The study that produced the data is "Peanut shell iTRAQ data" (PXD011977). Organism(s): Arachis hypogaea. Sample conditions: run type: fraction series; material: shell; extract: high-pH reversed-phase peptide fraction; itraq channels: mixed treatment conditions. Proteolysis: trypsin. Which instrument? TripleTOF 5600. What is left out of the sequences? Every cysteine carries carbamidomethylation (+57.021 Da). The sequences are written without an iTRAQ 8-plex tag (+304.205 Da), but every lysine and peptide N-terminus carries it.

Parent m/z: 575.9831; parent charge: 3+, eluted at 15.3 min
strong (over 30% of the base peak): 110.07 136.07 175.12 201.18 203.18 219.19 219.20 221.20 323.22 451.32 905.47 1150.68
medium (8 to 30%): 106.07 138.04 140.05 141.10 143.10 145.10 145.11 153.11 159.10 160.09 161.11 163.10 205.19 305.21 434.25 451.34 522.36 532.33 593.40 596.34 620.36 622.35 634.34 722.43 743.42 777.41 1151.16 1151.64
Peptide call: EEAAAEVEAAK (prob. 99%)
Modifications: only the fixed ones; Formula: C60[13C]14H124N18[15N]2O26; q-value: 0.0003; Order not fixed by the main ion series: E2-A3, A4-E6
Fragment ions: 451.32 (y1); 905.47 (b6); 305.21 (intact tag); 434.25 (b1); 522.36 (y2); 593.40 (y3); 634.34 (b3); 722.43 (y4)